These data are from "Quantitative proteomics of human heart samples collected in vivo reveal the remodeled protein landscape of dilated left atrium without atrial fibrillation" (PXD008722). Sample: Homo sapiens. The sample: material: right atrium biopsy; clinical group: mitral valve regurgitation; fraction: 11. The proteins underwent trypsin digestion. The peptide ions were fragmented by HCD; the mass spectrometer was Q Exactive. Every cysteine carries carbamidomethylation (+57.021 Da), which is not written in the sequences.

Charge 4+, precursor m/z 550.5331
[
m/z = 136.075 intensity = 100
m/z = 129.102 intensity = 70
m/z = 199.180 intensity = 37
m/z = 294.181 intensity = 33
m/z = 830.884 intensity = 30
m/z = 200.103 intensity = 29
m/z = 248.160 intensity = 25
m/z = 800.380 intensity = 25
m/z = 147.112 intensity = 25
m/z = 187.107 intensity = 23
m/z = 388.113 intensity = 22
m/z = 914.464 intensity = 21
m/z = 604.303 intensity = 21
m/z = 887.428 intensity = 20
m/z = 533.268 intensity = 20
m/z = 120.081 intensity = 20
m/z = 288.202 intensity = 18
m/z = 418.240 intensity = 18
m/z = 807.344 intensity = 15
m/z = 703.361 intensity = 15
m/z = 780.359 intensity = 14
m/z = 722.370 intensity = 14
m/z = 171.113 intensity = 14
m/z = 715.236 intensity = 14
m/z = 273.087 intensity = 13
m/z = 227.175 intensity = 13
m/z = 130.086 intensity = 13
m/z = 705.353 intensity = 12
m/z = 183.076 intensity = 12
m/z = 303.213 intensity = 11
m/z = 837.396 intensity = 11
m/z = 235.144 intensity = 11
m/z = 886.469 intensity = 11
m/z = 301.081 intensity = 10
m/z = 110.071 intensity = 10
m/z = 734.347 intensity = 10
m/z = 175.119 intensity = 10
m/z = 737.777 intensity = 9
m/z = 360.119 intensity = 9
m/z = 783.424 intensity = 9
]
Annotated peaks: 147.112 y1 | 248.160 y2 | 780.359 y14++ | 830.884 y15++ | 887.428 y16++ | 227.175 b2 | 129.102 y1-H2O | 130.086 y1-NH3 | 199.180 a2 | 110.071 imm(H)
Shortlist:
- ILAQITGTEHLKESEADN[+0.9840]TK (80%)
Measured neutral mass: 2198.103 Da